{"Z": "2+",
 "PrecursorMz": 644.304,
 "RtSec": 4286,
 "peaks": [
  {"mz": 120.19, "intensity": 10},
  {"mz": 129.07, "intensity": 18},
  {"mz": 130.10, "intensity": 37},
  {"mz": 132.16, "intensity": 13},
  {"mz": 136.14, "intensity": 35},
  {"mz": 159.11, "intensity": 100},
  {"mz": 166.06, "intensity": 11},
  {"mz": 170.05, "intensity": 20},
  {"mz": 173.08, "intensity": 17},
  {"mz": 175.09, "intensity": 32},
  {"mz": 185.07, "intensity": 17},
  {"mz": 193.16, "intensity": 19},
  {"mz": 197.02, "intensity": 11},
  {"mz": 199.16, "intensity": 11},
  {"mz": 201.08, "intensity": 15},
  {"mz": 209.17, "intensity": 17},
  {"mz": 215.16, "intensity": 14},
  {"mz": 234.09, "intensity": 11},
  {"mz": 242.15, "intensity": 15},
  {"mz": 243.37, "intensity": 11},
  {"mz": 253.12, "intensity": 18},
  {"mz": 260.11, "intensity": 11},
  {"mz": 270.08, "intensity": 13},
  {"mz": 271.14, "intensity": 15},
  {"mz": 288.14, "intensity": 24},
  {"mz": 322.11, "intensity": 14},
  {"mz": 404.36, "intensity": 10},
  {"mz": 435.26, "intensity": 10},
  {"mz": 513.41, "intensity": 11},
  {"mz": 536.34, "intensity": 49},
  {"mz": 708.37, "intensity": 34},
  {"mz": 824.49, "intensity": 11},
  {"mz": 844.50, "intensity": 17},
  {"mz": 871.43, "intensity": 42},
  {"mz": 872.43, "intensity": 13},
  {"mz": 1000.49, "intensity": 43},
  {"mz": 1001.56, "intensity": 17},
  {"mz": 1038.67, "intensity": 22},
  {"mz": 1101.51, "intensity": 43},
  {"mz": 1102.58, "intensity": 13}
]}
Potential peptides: {"WTEYGDTLFR": "secure"}
PTMs: none
Molecular formula: C60H82N14O18
Calculated monoisotopic mass: 1286.5932 Da
Intensity explained: 48%
Backbone bonds with an ion: 8 of 9
Taxon: Mycolicibacterium smegmatis
Precursor neutral mass: 1286.593 Da
Order not shown by the fragments: G5-D6
Annotation: y4 at 536.34, y8 at 1000.49, y9 at 1101.51, y7 at 871.43, Imm-Y at 136.14, y6 at 708.37, y1 at 175.09, b2 at 288.14, y8 M+1 at 1001.56, b2-NH3 at 271.14, y2 at 322.11, y7 M+1 at 872.43, y9 M+1 at 1102.58, b2-H2O at 270.08, a2 at 260.11, Imm-F at 120.19, y3 at 435.26

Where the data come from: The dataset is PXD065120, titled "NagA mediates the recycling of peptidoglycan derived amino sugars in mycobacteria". organism=Mycolicibacterium smegmatis. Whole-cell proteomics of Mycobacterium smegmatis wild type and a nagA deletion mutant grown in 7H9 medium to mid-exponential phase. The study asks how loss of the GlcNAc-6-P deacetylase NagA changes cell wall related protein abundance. The sample: material: whole cells; medium: Middlebrook 7H9; time: mid-exponential phase (OD600 0.8); genotype: nagA deletion mutant. Proteolysis: trypsin. Run on Orbitrap Fusion. Low-resolution MS/MS; allow 0.5 m/z on fragment masses.